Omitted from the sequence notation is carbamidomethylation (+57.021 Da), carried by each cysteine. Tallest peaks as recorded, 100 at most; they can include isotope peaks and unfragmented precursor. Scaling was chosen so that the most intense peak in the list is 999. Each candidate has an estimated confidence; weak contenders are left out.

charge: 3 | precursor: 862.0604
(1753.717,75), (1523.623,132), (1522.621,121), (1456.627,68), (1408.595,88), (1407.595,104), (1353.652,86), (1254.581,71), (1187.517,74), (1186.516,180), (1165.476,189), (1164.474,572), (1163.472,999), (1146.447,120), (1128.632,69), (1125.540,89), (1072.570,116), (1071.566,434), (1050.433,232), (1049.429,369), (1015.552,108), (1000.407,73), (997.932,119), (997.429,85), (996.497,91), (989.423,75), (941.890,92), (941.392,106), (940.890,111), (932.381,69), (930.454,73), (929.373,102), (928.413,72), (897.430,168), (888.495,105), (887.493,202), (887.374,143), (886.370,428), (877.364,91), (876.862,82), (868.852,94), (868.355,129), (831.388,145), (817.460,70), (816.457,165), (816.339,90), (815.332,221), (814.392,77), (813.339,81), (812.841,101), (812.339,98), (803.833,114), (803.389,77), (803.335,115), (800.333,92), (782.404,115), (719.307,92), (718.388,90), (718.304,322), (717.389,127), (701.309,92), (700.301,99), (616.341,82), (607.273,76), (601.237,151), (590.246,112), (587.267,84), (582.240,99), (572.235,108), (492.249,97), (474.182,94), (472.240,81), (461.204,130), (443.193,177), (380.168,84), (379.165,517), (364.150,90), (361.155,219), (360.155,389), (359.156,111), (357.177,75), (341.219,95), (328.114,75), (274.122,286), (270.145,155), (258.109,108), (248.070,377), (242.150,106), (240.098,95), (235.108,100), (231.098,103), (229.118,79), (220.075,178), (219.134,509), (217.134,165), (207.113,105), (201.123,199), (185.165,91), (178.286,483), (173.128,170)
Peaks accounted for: none
Assignment: no reliable match
Precursor neutral mass: 2583.159 Da

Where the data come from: The sample comes from Escherichia coli. Recorded for this sample: run type: fraction series; strain: K12; material: affinity pull-down eluate from cell lysate; genotype: SPA-tagged nusG; treatment: anti-FLAG pull-down, bait NusG; extract: sulfo-SDA crosslinked tryptic peptides, peptide size exclusion fraction; fraction: SEC fraction 08. Protease: trypsin. Run on Orbitrap Fusion Lumos.